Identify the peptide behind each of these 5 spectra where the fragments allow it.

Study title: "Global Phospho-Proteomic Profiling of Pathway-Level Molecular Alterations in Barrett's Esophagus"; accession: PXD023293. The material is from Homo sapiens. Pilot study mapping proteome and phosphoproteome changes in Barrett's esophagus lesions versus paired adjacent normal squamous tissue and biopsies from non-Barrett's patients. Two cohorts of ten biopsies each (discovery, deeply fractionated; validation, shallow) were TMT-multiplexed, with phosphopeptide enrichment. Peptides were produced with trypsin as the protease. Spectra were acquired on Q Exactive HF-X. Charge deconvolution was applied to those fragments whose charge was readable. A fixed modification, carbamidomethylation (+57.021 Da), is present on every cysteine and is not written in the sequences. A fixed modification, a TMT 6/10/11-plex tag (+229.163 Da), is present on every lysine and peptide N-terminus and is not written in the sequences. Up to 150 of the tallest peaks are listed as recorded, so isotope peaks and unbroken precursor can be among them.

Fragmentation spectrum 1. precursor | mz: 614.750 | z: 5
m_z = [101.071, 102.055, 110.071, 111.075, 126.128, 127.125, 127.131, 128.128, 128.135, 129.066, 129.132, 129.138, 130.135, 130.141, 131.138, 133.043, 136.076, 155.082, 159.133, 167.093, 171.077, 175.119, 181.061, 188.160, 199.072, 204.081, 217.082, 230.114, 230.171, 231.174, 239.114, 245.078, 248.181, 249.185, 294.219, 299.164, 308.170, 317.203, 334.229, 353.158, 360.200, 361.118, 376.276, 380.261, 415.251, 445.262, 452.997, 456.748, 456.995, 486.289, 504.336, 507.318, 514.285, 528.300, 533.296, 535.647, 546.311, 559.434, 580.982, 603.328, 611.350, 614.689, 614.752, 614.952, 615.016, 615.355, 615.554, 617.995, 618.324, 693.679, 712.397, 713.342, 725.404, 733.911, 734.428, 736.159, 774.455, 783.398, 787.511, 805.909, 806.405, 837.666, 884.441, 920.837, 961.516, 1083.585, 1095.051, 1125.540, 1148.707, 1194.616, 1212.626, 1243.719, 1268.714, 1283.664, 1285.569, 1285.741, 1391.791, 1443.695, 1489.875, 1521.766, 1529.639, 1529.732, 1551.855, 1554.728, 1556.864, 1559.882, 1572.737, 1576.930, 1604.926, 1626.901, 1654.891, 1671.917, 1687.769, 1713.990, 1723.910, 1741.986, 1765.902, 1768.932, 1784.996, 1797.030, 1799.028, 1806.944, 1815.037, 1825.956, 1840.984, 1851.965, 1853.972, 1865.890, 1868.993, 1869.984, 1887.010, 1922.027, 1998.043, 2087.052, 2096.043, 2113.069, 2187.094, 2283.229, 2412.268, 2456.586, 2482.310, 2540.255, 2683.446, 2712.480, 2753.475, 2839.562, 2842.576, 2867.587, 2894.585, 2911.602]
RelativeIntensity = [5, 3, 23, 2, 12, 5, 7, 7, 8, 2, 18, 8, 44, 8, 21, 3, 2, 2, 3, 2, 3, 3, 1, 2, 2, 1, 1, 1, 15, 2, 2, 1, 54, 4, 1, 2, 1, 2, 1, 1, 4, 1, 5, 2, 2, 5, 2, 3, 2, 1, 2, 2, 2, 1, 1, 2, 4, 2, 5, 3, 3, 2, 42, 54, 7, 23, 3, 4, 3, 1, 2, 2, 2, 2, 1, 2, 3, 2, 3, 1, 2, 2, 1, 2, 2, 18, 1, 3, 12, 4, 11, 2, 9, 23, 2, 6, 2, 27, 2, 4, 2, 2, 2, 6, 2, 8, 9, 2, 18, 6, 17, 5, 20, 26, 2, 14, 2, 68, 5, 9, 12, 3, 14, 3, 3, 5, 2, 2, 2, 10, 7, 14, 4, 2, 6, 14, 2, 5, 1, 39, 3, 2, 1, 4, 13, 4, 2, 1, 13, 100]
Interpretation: KAEGGGGGGRPGAPAAGDGKTEQK
Match probability: 0.90
Peak identities: 614.952 (p(5+) 13C), 130.135 (reporter), 614.752 (p(5+)), 131.138 (reporter), 129.132 (reporter), 230.171 (whole tag), 1922.027 (b18), 126.128 (reporter), 1148.707 (y6), 1268.714 (b10-NH3), 130.141 (reporter), 1559.882 (y11), 128.135 (reporter), 129.138 (reporter), 128.128 (reporter), 127.131 (reporter), 1285.741 (b10), 2283.229 (y21), 127.125 (reporter), 1784.996 (y14), 101.071 (imm Q), 376.276 (y1), 611.350 (p-NH3(5+)), 102.055 (imm E), 787.511 (b3), 1391.791 (y9), 559.434 (a1), 231.174 (whole tag 13C), 504.336 (y2), 961.516 (b18(2+)), 734.428 (y4), 294.219 (b1(2+)), 2412.268 (y22), 528.300 (b8-NH3(2+))

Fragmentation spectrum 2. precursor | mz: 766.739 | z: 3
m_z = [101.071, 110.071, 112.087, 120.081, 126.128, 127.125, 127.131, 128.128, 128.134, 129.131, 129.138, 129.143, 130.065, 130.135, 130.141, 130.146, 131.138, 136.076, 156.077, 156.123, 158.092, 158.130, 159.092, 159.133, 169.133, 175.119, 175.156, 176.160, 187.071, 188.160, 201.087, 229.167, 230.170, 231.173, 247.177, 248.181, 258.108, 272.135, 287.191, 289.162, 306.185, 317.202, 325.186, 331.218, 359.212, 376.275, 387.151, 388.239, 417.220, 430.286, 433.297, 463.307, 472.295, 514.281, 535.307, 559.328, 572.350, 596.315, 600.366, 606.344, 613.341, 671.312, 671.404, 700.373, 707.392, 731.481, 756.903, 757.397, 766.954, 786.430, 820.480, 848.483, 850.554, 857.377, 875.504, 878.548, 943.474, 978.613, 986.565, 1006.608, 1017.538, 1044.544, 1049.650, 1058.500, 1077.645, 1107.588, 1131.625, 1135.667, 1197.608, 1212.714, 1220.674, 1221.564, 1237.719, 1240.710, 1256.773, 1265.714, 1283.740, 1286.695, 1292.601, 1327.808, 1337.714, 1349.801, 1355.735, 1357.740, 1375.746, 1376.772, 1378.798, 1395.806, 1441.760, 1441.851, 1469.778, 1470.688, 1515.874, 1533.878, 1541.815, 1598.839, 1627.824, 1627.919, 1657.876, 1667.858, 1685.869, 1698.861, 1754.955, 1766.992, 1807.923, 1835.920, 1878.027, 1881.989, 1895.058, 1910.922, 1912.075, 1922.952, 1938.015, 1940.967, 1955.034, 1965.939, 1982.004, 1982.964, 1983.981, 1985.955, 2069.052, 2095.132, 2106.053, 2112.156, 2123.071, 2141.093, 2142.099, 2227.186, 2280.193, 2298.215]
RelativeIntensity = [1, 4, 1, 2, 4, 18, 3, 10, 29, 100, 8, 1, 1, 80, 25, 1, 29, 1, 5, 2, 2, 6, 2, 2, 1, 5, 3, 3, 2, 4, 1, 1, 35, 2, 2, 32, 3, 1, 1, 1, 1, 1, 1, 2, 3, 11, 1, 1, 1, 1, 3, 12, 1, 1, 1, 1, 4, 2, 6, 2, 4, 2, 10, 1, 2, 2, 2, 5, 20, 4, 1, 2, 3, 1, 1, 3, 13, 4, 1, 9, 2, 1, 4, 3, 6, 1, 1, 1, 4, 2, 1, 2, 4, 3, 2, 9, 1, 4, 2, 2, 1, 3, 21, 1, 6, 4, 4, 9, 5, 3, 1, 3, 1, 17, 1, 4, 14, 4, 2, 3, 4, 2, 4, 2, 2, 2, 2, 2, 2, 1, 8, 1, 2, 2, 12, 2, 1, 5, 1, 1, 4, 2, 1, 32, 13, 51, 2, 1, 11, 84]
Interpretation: SGKFQAYDWGSPVQNR
Match probability: 0.99
Peak identities: 129.131 (reporter), 2298.215 (p), 130.135 (reporter), 230.170 (whole tag), 131.138 (reporter), 128.134 (reporter), 130.141 (reporter), 1355.735 (b8), 127.125 (reporter), 943.474 (y8), 128.128 (reporter), 1006.608 (b5), 129.138 (reporter), 1077.645 (b6), 757.397 (y7), 175.119 (y1), 1685.869 (b11), 1598.839 (b10), 978.613 (a5), 613.341 (y5), 126.128 (reporter), 1049.650 (a6), 1240.710 (b7), 878.548 (b4), 1667.858 (b11-H2O), 1058.500 (y9), 127.131 (reporter), 850.554 (a4), 1221.564 (y10), 159.092 (imm W), 231.173 (whole tag 13C), 1881.989 (b13), 1212.714 (a7), 1292.601 (y11), 1657.876 (a11), 731.481 (b3), 120.081 (imm F), 596.315 (y5-NH3), 158.092 (y1-NH3), 136.076 (imm Y), 129.143 (reporter), 1337.714 (b8-H2O), 317.202 (b1), 101.071 (imm Q), 272.135 (y2-NH3), 700.373 (y6), 1982.004 (y15), 417.220 (y3), 289.162 (y2), 1541.815 (b9), 112.087 (imm R-NH3), 130.146 (reporter)

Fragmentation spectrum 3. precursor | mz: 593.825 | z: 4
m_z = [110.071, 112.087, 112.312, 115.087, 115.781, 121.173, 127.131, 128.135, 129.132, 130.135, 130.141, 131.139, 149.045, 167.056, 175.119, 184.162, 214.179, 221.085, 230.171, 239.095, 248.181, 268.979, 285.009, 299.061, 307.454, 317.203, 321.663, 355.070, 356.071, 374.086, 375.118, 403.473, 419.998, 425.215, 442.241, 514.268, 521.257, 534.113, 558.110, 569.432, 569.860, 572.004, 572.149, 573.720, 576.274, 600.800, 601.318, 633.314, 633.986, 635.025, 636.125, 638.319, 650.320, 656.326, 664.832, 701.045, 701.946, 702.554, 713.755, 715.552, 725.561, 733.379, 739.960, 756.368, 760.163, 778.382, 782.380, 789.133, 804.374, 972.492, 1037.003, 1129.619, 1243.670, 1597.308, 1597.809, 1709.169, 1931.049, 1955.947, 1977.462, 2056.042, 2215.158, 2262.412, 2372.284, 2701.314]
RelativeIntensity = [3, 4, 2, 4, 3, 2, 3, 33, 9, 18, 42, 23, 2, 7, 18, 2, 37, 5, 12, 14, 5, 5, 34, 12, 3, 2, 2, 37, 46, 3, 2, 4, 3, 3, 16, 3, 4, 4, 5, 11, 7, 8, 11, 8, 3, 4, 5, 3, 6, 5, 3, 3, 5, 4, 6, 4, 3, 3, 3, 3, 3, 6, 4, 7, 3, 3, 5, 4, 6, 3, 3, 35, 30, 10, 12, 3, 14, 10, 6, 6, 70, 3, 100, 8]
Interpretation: SLAEANNLSFPLEPLSRER
Match probability: 0.40
Peak identities: 2372.284 (p), 130.141 (reporter), 1129.619 (b9), 128.135 (reporter), 1243.670 (y10), 131.139 (reporter), 130.135 (reporter), 175.119 (y1), 230.171 (whole tag), 129.132 (reporter), 2056.042 (y18), 112.087 (imm R-NH3), 127.131 (reporter), 317.203 (b1)

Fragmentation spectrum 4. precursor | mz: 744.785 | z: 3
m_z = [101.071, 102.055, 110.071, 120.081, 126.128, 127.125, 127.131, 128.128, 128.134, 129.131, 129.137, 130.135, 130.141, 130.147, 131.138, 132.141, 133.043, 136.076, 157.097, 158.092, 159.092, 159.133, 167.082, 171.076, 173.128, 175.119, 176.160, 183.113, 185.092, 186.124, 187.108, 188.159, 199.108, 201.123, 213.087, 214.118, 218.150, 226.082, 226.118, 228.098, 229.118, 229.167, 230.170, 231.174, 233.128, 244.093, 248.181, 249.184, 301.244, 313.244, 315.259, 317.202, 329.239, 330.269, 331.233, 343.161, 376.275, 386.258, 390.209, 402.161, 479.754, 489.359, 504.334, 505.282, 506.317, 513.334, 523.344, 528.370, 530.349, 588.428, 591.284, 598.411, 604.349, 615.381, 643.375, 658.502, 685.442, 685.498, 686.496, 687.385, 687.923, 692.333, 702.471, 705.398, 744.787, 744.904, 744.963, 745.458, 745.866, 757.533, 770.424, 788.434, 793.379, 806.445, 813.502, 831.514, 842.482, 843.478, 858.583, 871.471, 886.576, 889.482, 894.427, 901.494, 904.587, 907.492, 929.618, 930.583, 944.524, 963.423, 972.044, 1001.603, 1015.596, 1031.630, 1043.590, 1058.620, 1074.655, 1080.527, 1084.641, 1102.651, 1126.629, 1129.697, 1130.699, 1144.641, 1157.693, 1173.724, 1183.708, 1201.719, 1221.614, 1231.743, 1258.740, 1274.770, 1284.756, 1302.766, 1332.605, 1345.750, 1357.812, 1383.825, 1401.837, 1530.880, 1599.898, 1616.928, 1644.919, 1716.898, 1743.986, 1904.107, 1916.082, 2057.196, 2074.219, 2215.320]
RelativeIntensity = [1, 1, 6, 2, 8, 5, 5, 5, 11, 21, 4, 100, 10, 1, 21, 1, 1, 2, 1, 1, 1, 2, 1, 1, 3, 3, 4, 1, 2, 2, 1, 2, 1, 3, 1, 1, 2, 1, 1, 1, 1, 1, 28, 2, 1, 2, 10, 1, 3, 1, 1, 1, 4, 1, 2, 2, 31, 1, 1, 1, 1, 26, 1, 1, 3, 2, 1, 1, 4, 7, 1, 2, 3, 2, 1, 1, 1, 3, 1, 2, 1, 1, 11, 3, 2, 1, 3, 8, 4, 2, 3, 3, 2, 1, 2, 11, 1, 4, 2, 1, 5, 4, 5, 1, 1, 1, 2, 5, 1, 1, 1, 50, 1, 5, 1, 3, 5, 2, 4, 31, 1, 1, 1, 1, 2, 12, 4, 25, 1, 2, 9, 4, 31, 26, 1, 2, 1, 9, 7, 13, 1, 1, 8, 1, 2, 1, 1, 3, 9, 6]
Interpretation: VKAEDTVTVENVLK
Match probability: 0.99
Peak identities: 130.135 (reporter), 1001.603 (b5), 1102.651 (b6), 376.275 (y1), 1284.756 (b8-H2O), 230.170 (whole tag), 1302.766 (b8), 489.359 (y2), 1201.719 (b7), 129.131 (reporter), 131.138 (reporter), 1530.880 (b10), 1173.724 (a7), 702.471 (y4), 831.514 (y5), 128.134 (reporter), 130.141 (reporter), 1383.825 (b9-H2O), 126.128 (reporter), 1644.919 (b11), 588.428 (y3), 1401.837 (b9), 127.125 (reporter), 1074.655 (a6), 1031.630 (y7), 886.576 (b4), 930.583 (y6), 128.128 (reporter), 127.131 (reporter), 329.239 (b1), 1084.641 (b6-H2O), 129.137 (reporter), 1274.770 (a8), 1183.708 (b7-H2O), 201.123 (internal TV), 173.128 (internal TV-CO), 301.244 (a1), 343.161 (internal VEN), 231.174 (whole tag 13C), 244.093 (internal EN), 1743.986 (b12), 813.502 (y5-H2O), 744.787 (p(3+)), 186.124 (internal NV-CO), 858.583 (a4), 1231.743 (y9), 757.533 (b3), 130.147 (reporter), 658.502 (a2), 1904.107 (y13), 685.442 (y4-NH3), 229.118 (internal VE), 183.113 (internal TV-H2O), 214.118 (internal NV), 226.082 (internal EN-H2O), 643.375 (b8-NH3(2+)), 102.055 (imm E), 1616.928 (a11), 132.141 (reporter 13C)

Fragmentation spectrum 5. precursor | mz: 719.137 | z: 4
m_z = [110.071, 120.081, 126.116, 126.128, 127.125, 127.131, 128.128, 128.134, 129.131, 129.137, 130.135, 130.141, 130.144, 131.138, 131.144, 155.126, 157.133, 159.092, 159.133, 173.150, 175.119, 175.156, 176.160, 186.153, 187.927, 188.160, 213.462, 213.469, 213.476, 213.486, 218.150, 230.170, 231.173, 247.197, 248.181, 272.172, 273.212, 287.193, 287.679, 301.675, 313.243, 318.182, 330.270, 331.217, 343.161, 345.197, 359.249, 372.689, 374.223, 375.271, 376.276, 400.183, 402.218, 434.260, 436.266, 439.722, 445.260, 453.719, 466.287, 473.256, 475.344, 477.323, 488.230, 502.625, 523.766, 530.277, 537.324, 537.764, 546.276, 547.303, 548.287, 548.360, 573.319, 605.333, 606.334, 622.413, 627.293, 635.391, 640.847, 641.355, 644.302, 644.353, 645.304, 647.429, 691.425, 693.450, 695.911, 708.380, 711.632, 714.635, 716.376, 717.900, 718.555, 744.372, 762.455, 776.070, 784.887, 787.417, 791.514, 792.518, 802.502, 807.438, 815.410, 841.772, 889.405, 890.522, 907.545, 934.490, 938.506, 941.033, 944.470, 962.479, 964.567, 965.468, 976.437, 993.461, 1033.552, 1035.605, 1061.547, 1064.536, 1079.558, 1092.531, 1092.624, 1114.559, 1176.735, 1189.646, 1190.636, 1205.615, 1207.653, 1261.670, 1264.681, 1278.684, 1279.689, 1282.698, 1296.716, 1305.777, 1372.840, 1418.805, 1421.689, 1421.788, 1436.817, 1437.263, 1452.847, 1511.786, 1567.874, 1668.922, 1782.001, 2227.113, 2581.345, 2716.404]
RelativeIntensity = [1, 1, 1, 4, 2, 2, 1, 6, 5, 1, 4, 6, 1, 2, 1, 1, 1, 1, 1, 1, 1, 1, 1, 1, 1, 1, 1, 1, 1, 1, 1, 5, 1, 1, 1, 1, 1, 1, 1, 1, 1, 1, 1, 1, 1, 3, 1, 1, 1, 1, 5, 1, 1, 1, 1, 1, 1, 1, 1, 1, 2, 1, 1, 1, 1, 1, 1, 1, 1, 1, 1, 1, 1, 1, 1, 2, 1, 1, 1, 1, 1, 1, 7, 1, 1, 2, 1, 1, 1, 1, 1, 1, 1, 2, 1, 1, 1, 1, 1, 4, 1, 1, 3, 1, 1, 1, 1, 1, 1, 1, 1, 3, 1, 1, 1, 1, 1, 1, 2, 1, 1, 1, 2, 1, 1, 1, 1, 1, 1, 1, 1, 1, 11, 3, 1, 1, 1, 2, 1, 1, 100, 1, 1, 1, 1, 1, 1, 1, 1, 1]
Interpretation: RESCGSSVLTDFEGKDVATK
Match probability: 0.60
Peak identities: 130.141 (reporter), 128.134 (reporter), 376.276 (y1), 230.170 (whole tag), 129.131 (reporter), 126.128 (reporter), 130.135 (reporter), 127.131 (reporter), 131.138 (reporter), 127.125 (reporter), 744.372 (b4-H2O), 1437.263 (p(2+)), 128.128 (reporter), 1668.922 (y11), 1092.531 (b8), 1421.689 (b11), 129.137 (reporter), 1064.536 (a8), 993.461 (b7), 1567.874 (y10), 1452.847 (y9), 1176.735 (y7), 1782.001 (y12), 120.081 (imm F), 1305.777 (y8), 1205.615 (b9), 548.360 (y3), 965.468 (a7), 231.173 (whole tag 13C), 647.429 (y4), 477.323 (y2), 488.230 (b7-H2O(2+)), 453.719 (b6(2+)), 714.635 (p-H2O(4+)), 976.437 (b7-NH3), 359.249 (y1-NH3), 537.764 (b8-H2O(2+)), 941.033 (y13(2+)), 131.144 (reporter), 2227.113 (b16), 130.144 (reporter), 126.116 (reporter), 301.675 (b3(2+)), 762.455 (y5), 372.689 (b4-H2O(2+)), 776.070 (b17(3+)), 889.405 (b6-NH3), 784.887 (b12(2+))